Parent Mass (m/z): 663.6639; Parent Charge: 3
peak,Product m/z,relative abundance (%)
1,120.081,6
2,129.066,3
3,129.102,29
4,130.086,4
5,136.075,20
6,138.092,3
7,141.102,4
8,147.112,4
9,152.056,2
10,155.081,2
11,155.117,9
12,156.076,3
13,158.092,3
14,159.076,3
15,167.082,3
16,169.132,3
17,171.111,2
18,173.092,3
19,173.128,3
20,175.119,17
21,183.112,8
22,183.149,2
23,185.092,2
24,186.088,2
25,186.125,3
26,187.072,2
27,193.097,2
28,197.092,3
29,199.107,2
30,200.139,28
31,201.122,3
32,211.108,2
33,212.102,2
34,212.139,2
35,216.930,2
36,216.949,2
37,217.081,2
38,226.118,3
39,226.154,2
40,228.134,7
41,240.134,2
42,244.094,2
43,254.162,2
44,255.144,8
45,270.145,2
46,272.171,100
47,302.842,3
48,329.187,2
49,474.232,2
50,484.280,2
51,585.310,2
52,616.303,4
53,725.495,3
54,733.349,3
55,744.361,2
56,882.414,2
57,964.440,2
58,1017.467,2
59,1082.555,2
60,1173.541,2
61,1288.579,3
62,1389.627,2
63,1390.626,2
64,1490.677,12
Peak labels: 175.119 -> y1+ +R | 272.171 -> y2+ +P | 616.303 -> y5+ +TQD | 744.361 -> y6+ +Q | 964.440 -> y8+ +GY | 228.134 -> b2+ +NL | 1082.555 -> b11+ | 158.092 -> y1-NH3+ | 254.162 -> y2-H2O+ | 255.144 -> y2-NH3+ | 211.108 -> b2-NH3+ | 200.139 -> a2+ | 129.066 -> internal GA | 155.081 -> internal PG | 171.111 -> internal AV | 217.081 -> internal TD | 226.118 -> internal PGA | 244.094 -> internal QD | 474.232 -> internal TTDR | 136.075 -> imm. Y
Candidate: NLTTDRPGAVGYQTQDPR
Estimated confidence: highly likely
Theoretical neutral mass: 1987.9712 Da
Bonds covered: 7 of 17
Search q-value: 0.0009
Precursor neutral mass: 1987.970 Da

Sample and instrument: The proteins had been digested by trypsin. Instrument | Q Exactive HF.